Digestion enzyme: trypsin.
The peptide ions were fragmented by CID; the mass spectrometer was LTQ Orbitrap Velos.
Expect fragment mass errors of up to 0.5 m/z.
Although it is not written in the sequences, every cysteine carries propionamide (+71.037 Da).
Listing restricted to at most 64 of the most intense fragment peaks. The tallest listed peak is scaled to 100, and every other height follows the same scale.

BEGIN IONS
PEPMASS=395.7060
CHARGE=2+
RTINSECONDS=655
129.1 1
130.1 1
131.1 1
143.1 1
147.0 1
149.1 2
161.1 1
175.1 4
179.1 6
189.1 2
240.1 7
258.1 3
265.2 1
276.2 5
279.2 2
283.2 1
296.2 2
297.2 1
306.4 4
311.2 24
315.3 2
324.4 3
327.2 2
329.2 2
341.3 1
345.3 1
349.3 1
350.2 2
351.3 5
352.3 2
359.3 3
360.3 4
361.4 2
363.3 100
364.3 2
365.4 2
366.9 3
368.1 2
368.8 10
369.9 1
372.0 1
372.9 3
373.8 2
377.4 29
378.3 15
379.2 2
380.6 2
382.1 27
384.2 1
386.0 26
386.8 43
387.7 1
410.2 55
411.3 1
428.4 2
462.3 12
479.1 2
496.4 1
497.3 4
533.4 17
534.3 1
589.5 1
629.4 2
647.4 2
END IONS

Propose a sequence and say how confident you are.
* EQAVSTR (0.95)

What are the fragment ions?
y(3) = 363.3, b(4)-H2O = 410.2, p-H2O^2+ = 386.8, b(3)-H2O = 311.2, y(5) = 533.4, y(4) = 462.3, b(2)-H2O = 240.1, y(2) = 276.2, y(1) = 175.1, b(5)-H2O = 497.3, b(2) = 258.1, y(3) isotope = 364.3, y(5) isotope = 534.3, b(4)-H2O isotope = 411.3

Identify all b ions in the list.
b2.

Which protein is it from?
Methionine--tRNA ligase (metG, Q181D9), residues 388 to 394.